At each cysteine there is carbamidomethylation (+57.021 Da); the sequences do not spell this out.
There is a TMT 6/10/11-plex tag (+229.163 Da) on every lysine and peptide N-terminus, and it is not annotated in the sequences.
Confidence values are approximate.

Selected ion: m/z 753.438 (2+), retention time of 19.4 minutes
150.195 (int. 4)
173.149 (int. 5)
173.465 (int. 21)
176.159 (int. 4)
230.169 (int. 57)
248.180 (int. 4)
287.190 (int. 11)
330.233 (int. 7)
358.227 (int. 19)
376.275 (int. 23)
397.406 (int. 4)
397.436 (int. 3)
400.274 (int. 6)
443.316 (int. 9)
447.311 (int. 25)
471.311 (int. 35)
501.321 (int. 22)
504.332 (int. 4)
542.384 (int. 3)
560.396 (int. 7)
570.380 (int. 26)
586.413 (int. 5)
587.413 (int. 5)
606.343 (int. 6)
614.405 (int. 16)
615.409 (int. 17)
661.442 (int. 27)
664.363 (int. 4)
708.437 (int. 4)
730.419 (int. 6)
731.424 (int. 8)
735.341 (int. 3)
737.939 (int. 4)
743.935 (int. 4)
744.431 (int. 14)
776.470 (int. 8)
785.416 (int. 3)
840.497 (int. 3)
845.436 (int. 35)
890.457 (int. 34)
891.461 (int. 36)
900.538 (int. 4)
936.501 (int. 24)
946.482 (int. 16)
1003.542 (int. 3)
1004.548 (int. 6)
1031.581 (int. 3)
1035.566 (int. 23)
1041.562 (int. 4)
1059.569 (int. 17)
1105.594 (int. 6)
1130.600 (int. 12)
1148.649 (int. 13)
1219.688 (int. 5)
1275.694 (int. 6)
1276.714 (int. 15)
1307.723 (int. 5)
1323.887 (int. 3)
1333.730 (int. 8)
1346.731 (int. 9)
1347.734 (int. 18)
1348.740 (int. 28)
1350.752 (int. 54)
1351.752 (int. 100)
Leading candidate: GAIVCDTIAK (99%)
Modifications: only the fixed ones
Molecular formula: C60[13C]8H118N14[15N]2O19S
Share of listed intensity explained: 45%
Protein match: catechol O-methyltransferase (CTHT_0037350, G0S7X6)
Position in protein: 72-81
Species: Chaetomium thermophilum
Fragment annotation: 230.169 tag ion | 287.190 b1 | 330.233 a2 | 358.227 b2 | 376.275 y1 | 443.316 a3 | 447.311 y2 | 471.311 b3 | 542.384 y3-H2O | 560.396 y3 | 570.380 b4 | 661.442 y4 | 744.431 p-H2O++ | 776.470 y5 | 845.436 b6 | 936.501 y6 | 946.482 b7 | 1035.566 y7 | 1041.562 b8-H2O | 1059.569 b8 | 1130.600 b9 | 1148.649 y8 | 1219.688 y9
Likely co-fragmented peptide: GLTIPECQK [z=2] - 400.274 b2 | 501.321 b3 | 504.332 y2 | 614.405 b4 | 664.363 y3 | 840.497 b6 | 890.457 y5 | 1003.542 y6

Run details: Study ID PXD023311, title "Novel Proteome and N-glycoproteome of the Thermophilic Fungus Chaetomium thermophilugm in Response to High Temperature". Species: Thermochaetoides thermophila. Conditions of this sample: strain: CGMCC 3.17990; material: mycelium; medium: CCM medium; time: 3 days growth; temperature: 30, 50 and 55 °C mixed in one TMT set; fraction: 7. The protease used was trypsin. For these measurements the instrument was Q Exactive Plus and fragmentation was done by HCD.